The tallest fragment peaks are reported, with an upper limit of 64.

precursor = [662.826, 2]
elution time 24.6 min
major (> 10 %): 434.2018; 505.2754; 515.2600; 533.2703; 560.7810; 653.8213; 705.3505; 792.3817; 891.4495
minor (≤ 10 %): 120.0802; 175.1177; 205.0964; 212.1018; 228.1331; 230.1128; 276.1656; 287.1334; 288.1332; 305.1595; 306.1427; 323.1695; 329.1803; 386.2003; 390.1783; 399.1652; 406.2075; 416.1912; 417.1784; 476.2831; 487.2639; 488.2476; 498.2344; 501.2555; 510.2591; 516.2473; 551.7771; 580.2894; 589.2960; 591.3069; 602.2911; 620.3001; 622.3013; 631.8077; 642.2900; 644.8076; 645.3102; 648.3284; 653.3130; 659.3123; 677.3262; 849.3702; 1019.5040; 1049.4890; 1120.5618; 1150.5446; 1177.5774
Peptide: FGTQVSGGDTVTR [99%]
Elemental formula: C55H89N17O21
Monoisotopic mass: 1323.6419 Da
Share of listed intensity explained: 93%
Bond coverage: 11 of 12
Fragment annotation:
* 175.1177 = y1
* 276.1656 = y2
* 476.2831 = y4
* 591.3069 = y5
* 648.3284 = y6
* 705.3505 = y7
* 792.3817 = y8
* 891.4495 = y9
* 1019.5040 = y10
* 510.2591 = y10²⁺
* 1120.5618 = y11
* 560.7810 = y11²⁺
* 1177.5774 = y12
* 589.2960 = y12²⁺
* 205.0964 = b2
* 306.1427 = b3
* 434.2018 = b4
* 533.2703 = b5
* 620.3001 = b6
* 677.3262 = b7
* 849.3702 = b9
* 1049.4890 = b11
* 501.2555 = y10-H2O²⁺
* 551.7771 = y11-H2O²⁺
* 580.2894 = y12-H2O²⁺
* 288.1332 = b3-H2O
* 416.1912 = b4-H2O
* 417.1784 = b4-NH3
* 515.2600 = b5-H2O
* 516.2473 = b5-NH3
* 602.2911 = b6-H2O
* 659.3123 = b7-H2O
* 406.2075 = a4
* 505.2754 = a5
* 653.8213 = precursor-H2O²⁺
* 212.1018 = int(TQ-H2O)
* 228.1331 = int(QV)
* 230.1128 = int(TQ)
* 287.1334 = int(GTQ)
* 329.1803 = int(TQV)
* 386.2003 = int(GTQV)
* 120.0802 = F immonium

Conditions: Conditions of this sample: run type: standard. MS2 fragmentation method: HCD. Origin: chemical peptide synthesis.